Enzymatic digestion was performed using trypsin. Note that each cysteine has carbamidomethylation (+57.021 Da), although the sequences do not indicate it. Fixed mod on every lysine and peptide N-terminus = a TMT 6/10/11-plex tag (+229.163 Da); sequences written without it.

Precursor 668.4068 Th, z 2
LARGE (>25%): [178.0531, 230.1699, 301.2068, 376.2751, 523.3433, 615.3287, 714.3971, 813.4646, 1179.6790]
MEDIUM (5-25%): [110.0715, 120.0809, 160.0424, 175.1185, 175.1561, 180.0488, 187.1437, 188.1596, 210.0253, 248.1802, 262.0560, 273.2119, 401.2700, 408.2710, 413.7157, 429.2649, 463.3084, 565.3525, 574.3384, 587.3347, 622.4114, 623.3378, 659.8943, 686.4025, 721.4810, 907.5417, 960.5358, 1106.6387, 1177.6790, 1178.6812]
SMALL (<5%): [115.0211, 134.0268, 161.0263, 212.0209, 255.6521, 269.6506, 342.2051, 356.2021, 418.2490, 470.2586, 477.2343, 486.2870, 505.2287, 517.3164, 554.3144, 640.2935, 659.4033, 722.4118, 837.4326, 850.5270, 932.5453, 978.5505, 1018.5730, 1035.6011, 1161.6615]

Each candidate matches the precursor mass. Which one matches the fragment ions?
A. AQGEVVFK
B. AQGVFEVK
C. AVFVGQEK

A, peptide AQGEVVFK.

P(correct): 0.99
Peaks accounted for: Imm-F at 120.0809; cleaved tag at 230.1699; a_1 at 273.2119; b_1 at 301.2068; y_1 at 376.2751; a_2 at 401.2700; b_2 at 429.2649; b_3 at 486.2870; y_2 at 523.3433; a_4 at 587.3347; b_4 at 615.3287; y_3 at 622.4114; parent-H2O 2+ at 659.4033; parent-NH3 2+ at 659.8943; a_5 at 686.4025; b_5 at 714.3971; y_4 at 721.4810; b_6 at 813.4646; y_5 at 850.5270; y_6 at 907.5417; b_7 at 960.5358; y_7-NH3 at 1018.5730; y_7 at 1035.6011
Likely co-fragmented peptide: STVGHDLNLDVCSK [z=3] - b_2 at 418.2490; y_2 at 463.3084; b_3 at 517.3164; b_4 at 574.3384; y_3 at 623.3378; y_5 at 837.4326